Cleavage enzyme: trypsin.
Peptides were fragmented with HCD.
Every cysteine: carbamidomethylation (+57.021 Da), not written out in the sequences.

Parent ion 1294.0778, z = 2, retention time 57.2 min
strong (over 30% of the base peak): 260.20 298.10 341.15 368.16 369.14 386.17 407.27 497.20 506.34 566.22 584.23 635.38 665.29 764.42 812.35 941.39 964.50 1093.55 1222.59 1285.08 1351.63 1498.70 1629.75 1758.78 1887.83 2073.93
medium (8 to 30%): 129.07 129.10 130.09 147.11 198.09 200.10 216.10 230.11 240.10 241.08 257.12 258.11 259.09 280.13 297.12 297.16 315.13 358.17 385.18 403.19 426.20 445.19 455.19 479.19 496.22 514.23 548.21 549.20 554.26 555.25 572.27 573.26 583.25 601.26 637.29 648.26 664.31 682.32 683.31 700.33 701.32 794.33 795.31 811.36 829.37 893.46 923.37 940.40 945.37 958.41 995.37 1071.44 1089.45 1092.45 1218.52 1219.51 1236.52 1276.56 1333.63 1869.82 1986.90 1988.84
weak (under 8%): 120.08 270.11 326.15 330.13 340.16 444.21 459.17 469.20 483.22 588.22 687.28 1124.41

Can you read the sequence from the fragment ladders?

The uncharged mass of the precursor at m/z 1294.0778 (2+) is 2586.141 Da.

In the y series, reading runs from the C-terminus and begins at water plus a proton (19.018):
y1 147.11: +128.09 = K
y2 260.20: +113.09 = L/I
y3 407.27: +147.07 = F
y4 506.34: +99.07 = V
y5 635.38: +129.04 = E
y6 764.42: +129.04 = E
y7 893.46: +129.04 = E
y8 964.50: +71.04 = A
y9 1093.55: +129.05 = E
y10 1222.59: +129.04 = E
y11 1351.63: +129.04 = E
y12 1498.70: +147.07 = F
y13 1629.75: +131.05 = M
y14 1758.78: +129.03 = E
y15 1887.83: +129.05 = E
y16 1986.90: +99.07 = V
y17 2073.93: +87.03 = S
Mass difference, last y ion to MH+: 513.22 = unidentified residues

b series, reading in from the N-terminus, initial value a proton (1.007):
b2 258.11: +257.10 = possibly A + W, or C(+57.02) + P, or E + Q
b3 315.13: +57.02 = G
b4 386.17: +71.04 = A
b5 514.23: +128.06 = Q
b6 601.26: +87.03 = S
b7 700.33: +99.07 = V
b8 829.37: +129.04 = E
b9 958.41: +129.04 = E
b10 1089.45: +131.04 = M
b11 1236.52: +147.07 = F

So far the sequence reads {257.10}GAQSVEEMFEEEAEEEVFLK, with masses in place of the unread parts. Leu and Ile weigh the same, so both are written L.

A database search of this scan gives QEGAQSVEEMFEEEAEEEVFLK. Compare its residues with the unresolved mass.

257.10 Da is QE, whose residues add up to 257.101.
Total: 2586.132 Da calculated, 2586.141 Da from the precursor.

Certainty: very strong
Identified fragments: 120.08 is imm. F, 129.07 is int(GA), 129.10 is y1-H2O+, 130.09 is y1-NH3+, 147.11 is y1+, 198.09 is int(QS-H2O), 200.10 is int(AQ), 216.10 is int(QS), 230.11 is a2+, 240.10 is b2-H2O+, 241.08 is b2-NH3+, 257.12 is int(GAQ), 258.11 is b2+, 259.09 is int(EE), 260.20 is y2+, 297.12 is b3-H2O+, 298.10 is b3-NH3+, 315.13 is b3+, 330.13 is int(EEA), 368.16 is b4-H2O+, 369.14 is b4-NH3+, 386.17 is b4+, 407.27 is y3+, 444.21 is int(QSVE), 445.19 is int(SVEE), 459.17 is int(EEEA), 496.22 is b5-H2O+, 497.20 is b5-NH3+, 506.34 is y4+, 514.23 is b5+, 583.25 is b6-H2O+, 584.23 is b6-NH3+, 601.26 is b6+, 635.38 is y5+, 682.32 is b7-H2O+, 683.31 is b7-NH3+, 700.33 is b7+, 764.42 is y6+, 811.36 is b8-H2O+, 812.35 is b8-NH3+, 829.37 is b8+, 893.46 is y7+, 940.40 is b9-H2O+, 941.39 is b9-NH3+, 958.41 is b9+, 964.50 is y8+, 1071.44 is b10-H2O+, 1089.45 is b10+, 1093.55 is y9+, 1218.52 is b11-H2O+, 1219.51 is b11-H2O+ M+1, 1222.59 is y10+, 1236.52 is b11+, 1285.08 is prec-H2O++, 1333.63 is y11-H2O+, 1351.63 is y11+, 1498.70 is y12+, 1629.75 is y13+, 1758.78 is y14+, 1869.82 is y15-H2O+, 1887.83 is y15+, 1986.90 is y16+, 2073.93 is y17+